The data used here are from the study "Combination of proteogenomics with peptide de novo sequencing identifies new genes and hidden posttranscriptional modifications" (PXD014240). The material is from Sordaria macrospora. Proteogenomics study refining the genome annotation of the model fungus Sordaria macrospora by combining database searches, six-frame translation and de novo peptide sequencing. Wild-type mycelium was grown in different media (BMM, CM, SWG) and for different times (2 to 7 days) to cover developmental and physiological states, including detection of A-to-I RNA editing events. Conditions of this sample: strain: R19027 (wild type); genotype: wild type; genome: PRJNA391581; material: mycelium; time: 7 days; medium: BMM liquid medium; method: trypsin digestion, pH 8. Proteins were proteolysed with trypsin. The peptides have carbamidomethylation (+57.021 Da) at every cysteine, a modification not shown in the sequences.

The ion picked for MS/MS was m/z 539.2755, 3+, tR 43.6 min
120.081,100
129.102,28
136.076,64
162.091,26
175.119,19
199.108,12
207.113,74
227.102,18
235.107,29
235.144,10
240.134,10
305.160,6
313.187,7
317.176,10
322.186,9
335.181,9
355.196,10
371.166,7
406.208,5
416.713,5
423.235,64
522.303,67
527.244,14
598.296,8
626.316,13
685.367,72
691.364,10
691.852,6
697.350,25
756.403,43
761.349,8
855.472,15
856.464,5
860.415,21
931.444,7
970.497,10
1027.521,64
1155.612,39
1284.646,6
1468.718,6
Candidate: FSPQ(+0.98)KGDVAYVTFR (confidence 95%)
Modifications: deamidation on Q4
Molecular formula: C75H110N18O22
Mass error: +0.3 ppm
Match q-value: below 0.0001
Protein: Pyrroloquinoline quinone-dependent pyranose dehydrogenase beta-propeller domain-containing protein (SMACR_09305, A0A8S8ZWW0)
Observed mass: 1614.805 Da
Peak annotations:
120.08 imm(F)
136.08 imm(Y)
175.12 y1
199.11 int(PQ(+0.98)-CO)
207.11 a2
227.10 int(PQ(+0.98))
235.11 b2
305.16 y2-NH3
322.19 y2
355.20 int(PQ(+0.98)K)
406.21 y3-NH3
423.24 y3
522.30 y4
527.24 int(PQ(+0.98)KGD)
626.32 int(PQ(+0.98)KGDV)
685.37 y5
691.36 y12 2+
756.40 y6
761.35 b7
855.47 y7
860.42 b8
931.44 b9
970.50 y8
1027.52 y9
1155.61 y10
1284.65 y11